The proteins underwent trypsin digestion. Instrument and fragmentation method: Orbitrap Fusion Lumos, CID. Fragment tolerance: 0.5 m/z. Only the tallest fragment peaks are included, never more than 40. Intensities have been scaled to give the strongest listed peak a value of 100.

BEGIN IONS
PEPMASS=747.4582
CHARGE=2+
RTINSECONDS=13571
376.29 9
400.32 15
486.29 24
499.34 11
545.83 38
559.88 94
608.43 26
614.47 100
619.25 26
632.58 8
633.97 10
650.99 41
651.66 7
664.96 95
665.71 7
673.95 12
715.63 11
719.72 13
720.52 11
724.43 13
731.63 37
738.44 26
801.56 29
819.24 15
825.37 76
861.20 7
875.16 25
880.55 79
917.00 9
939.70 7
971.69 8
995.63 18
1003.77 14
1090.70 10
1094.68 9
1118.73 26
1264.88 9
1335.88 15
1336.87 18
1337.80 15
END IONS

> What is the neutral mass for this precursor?
1492.902 Da, which is the difference m/z − 1.00728 multiplied by 2.

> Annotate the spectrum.
614.47 b4, 664.96 b8^2+, 559.88 b6^2+, 880.55 y5, 738.44 precursor-18^2+, 1118.73 b6, 608.43 b7^2+, 995.63 y6, 400.32 b2, 499.34 b3, 1090.70 a6, 1094.68 y7, 376.29 y3, 971.69 b5

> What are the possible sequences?
1. (+229.16)-GLVDK(+229.16)FPLF (0.99)